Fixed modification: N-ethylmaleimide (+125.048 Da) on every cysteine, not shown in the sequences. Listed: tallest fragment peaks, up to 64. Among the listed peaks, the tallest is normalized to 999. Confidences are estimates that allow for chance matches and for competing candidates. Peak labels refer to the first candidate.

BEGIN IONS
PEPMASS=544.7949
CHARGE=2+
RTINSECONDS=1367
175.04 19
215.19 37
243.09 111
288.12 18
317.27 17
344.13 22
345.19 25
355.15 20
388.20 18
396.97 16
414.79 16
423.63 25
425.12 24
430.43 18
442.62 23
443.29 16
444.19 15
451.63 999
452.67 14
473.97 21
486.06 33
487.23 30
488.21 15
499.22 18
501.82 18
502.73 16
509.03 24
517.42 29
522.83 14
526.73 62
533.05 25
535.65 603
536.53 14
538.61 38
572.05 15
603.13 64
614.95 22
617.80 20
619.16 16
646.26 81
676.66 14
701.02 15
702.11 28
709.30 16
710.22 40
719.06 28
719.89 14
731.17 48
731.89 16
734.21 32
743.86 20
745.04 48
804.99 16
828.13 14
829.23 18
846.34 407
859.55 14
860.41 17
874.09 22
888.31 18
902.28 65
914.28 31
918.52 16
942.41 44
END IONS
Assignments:
535.65 → prec-H2O++
846.34 → y8
243.09 → b2
646.26 → y6
942.41 → b9
215.19 → a2
423.63 → y8++
425.12 → b4-H2O
344.13 → b3
Possible peptides:
1. LETVEEAGIK [99%]
Calculated monoisotopic mass: 1087.5761 Da
Precursor error: -0.8 ppm
Cleavages seen: 4 of 9
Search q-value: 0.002
Precursor neutral mass: 1087.575 Da
Order not fixed by the main ion series: L1-E2, E5-I9

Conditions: The digest was prepared with trypsin. Instrument = Orbitrap Fusion Lumos; fragmentation = CID. Fragment tolerance: 0.5 m/z.